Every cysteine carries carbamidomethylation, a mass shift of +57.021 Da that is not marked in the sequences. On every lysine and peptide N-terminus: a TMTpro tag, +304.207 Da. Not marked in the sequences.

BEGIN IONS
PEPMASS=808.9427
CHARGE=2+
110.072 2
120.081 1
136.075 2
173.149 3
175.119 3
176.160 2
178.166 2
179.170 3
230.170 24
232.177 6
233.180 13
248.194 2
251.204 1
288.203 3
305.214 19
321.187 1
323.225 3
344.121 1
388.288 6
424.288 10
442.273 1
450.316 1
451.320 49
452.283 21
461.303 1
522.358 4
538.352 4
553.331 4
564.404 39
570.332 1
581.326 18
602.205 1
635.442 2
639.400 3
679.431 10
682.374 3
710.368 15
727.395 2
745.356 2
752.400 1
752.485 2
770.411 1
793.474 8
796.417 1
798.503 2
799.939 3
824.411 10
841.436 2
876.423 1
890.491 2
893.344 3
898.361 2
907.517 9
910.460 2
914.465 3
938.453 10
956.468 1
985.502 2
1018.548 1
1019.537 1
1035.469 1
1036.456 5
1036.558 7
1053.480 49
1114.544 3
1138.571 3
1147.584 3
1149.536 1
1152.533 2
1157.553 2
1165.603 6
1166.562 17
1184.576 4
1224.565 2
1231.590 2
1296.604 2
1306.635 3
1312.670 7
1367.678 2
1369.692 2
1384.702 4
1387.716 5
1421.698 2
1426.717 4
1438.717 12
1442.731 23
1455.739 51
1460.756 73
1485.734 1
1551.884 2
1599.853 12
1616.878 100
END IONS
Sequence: FEENNDIK (confidence 0.99)
Modified residues: only the fixed ones
Formula: C59[13C]14H115N13[15N]4O23
Calculated mass: 1615.8703 Da
Bonds covered: 7 of 7
Observed mass: 1615.871 Da
Order not fixed by the main ion series: none
Fragment ions: 1616.88 is prec, 451.32 is y1, 1053.48 is b6, 564.40 is y2, 452.28 is b1, 305.21 is whole tag, 581.33 is b2, 1166.56 is b7, 710.37 is b3, 424.29 is a1, 938.45 is b5, 679.43 is y3, 824.41 is b4, 907.52 is y5, 793.47 is y4, 1036.56 is y6, 1165.60 is y7, 1036.46 is b6-17, 553.33 is a2, 682.37 is a3, 799.94 is prec-18^2+, 1147.58 is y7-18, 1138.57 is a7, 890.49 is y5-17, 910.46 is a5, 1035.47 is b6-18, 1149.54 is b7-17, 796.42 is a4, 1018.55 is y6-18, 1019.54 is y6-17, 120.08 is imm(F), 344.12 is internal-NND

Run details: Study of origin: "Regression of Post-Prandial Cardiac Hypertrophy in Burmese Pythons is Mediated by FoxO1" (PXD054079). Organism(s): Python bivittatus. Sample details: material: heart ventricle tissue; mixed: pooled feeding timepoints (TMT multiplex). The protein sample was treated with trypsin for digestion. The data come from Q Exactive HF-X. Processing: isotope clusters collapsed and converted to charge 1; other peaks left as measured.